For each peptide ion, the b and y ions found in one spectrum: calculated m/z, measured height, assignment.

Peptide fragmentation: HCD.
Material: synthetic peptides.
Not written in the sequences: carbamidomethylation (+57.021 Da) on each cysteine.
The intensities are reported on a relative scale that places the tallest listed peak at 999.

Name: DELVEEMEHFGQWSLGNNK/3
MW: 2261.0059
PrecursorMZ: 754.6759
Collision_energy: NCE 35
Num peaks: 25
147.113 79 y1
245.077 999 b2
261.156 93 y2
358.161 395 b3
375.199 46 y3
432.220 191 y4
457.229 37 b4
545.304 82 y5
586.272 6 b5
632.336 113 y6
644.315 73 y11²⁺
708.836 17 y12²⁺
715.314 5 b6
774.357 36 y13²⁺
818.416 63 y7
838.878 44 y14²⁺
903.399 118 y15²⁺
944.415 17 b16²⁺
946.474 11 y8
952.933 82 y16²⁺
1003.496 86 y9
1009.475 36 y17²⁺
1150.564 61 y10
1287.623 27 y11
1416.666 5 y12

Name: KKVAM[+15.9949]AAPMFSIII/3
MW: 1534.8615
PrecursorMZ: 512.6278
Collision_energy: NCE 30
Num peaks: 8
129.102 226 b2²⁺
132.102 999 y1
245.186 704 y2
472.756 215 b9²⁺
546.291 402 b10²⁺
589.807 982 b11²⁺
646.349 561 b12²⁺
702.891 199 b13²⁺

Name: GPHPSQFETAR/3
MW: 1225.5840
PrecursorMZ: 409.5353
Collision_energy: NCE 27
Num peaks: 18
155.081 18 b2
174.106 28 y3²⁺
175.119 241 y1
246.156 155 y2
292.140 248 b3
302.646 68 b6²⁺
312.161 57 y5²⁺
347.204 999 y3
376.180 34 b7²⁺
389.193 25 b4
468.233 13 y8²⁺
476.246 872 y4
491.225 12 b9²⁺
604.284 419 b6
623.315 507 y5
751.352 130 b7
838.405 5 y7
880.395 11 b8

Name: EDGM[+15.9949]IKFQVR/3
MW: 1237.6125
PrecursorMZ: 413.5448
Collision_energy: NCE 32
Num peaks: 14
175.119 299 y1
245.077 11 b2
274.187 280 y2
275.161 32 y4²⁺
339.208 268 y5²⁺
395.750 137 y6²⁺
402.246 364 y3
449.134 6 b4
469.268 61 y7²⁺
497.779 174 y8²⁺
549.314 999 y4
555.292 92 y9²⁺
677.409 372 y5
790.493 128 y6

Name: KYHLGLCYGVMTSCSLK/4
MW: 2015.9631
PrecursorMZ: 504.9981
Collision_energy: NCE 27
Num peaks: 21
147.113 199 y1
260.197 42 y2
347.229 90 y3
348.173 42 y6²⁺
356.711 33 b6²⁺
364.848 30 b9³⁺
413.694 116 y7²⁺
429.224 69 b3
436.726 374 b7²⁺
491.738 31 y9²⁺
507.260 175 y4
518.258 152 b8²⁺
546.768 999 b9²⁺
594.292 488 y5
596.303 865 b10²⁺
661.823 183 b11²⁺
695.339 879 y6
712.414 31 b6
794.880 107 y14²⁺
826.380 484 y7
1092.530 98 b9

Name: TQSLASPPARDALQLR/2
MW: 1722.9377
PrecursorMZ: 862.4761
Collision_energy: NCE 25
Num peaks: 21
175.119 426 y1
230.114 161 b2
288.203 52 y2
317.146 99 b3
430.230 37 b4
501.267 66 b5
568.830 321 y10²⁺
588.299 64 b6
600.383 999 y5
612.346 95 y11²⁺
647.865 47 y12²⁺
654.849 28 b13²⁺
704.407 39 y13²⁺
715.410 58 y6
718.878 44 b14²⁺
747.923 43 y14²⁺
775.420 45 b15²⁺
811.952 58 y15²⁺
1009.543 30 b10
1124.569 518 b11
1549.833 128 b15